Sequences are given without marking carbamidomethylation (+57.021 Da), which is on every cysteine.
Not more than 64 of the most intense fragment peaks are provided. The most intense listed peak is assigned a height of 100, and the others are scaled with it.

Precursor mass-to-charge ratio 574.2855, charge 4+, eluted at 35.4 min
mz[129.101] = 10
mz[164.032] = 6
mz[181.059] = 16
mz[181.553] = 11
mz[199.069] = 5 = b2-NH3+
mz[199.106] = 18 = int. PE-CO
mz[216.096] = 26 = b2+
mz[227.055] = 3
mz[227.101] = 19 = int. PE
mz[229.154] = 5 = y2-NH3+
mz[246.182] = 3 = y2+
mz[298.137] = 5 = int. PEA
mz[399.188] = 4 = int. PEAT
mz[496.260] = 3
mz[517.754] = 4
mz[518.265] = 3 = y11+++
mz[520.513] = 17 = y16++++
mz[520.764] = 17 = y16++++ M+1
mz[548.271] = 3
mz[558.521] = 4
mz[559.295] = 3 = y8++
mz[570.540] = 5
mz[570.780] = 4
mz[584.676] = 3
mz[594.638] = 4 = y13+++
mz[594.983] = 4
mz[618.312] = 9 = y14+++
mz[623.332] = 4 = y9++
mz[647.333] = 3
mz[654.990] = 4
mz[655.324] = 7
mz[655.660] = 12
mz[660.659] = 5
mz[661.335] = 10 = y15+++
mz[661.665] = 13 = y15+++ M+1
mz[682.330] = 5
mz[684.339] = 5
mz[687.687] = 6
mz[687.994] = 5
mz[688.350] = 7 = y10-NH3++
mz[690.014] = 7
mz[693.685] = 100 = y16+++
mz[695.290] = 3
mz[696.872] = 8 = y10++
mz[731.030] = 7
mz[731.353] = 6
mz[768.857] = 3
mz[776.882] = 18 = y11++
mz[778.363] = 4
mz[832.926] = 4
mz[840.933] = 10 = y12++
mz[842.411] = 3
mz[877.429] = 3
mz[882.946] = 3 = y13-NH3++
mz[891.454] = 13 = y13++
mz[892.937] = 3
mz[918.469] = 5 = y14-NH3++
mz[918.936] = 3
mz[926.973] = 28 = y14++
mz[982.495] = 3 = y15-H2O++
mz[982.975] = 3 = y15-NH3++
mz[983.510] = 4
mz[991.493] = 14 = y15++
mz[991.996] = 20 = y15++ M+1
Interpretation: SQPEATKCFQWQRNMRKV 99%
Modified residues: only the fixed ones; Error: -3.5 ppm; Precursor neutral mass: 2293.113 Da

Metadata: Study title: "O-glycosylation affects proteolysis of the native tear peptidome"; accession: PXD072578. Sample species: Homo sapiens. Sample details: material: tear fluid; extract: endogenous peptides (10 kDa filtrate). Undigested sample; no protease applied. Instrument: Orbitrap Eclipse; fragmentation: HCD.